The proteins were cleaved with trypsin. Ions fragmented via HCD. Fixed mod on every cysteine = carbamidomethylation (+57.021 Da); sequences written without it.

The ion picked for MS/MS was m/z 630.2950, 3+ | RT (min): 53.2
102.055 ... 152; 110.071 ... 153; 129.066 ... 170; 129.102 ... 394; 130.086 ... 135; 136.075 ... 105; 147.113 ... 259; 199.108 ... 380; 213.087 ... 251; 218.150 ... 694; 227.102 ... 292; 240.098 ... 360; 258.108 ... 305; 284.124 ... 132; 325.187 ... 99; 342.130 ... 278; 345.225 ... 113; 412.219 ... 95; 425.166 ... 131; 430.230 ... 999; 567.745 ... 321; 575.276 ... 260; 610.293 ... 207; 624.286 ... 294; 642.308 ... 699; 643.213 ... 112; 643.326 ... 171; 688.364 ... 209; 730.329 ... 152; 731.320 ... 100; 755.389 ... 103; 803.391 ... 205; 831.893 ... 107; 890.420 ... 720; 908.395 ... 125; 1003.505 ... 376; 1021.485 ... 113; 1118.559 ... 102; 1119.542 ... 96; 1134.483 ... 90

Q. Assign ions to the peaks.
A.
- 147.113: y1+
- 218.150: y2+
- 430.230: y4+
- 642.308: y6+
- 755.389: y7+
- 1021.485: y9+
- 831.893: y14++
- 227.102: b2+
- 342.130: b3+
- 1134.483: b9+
- 567.745: b9++
- 624.286: b10++
- 730.329: b12++
- 129.102: y1-H2O+
- 130.086: y1-NH3+
- 412.219: y4-H2O+
- 199.108: a2+
- 213.087: int. PD
- 284.124: int. PDA
- 425.166: int. PDPD
- 102.055: E immonium
- 110.071: H immonium

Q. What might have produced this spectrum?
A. PEDWDKPEHIPDPDAK
Conf.: confident, 99%

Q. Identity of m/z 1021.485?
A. Assignment for m/z 1021.485: y9+, i.e. the last 9 residues (EHIPDPDAK), charge 1+.

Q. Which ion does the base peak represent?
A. What appears at m/z 430.230 is y4+, namely the last 4 residues (PDAK), charge 1+.

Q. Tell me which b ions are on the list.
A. b2, b3, b9, b10 and b12.

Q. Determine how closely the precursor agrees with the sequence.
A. Computed m/z 630.2952, giving -0.4 ppm error.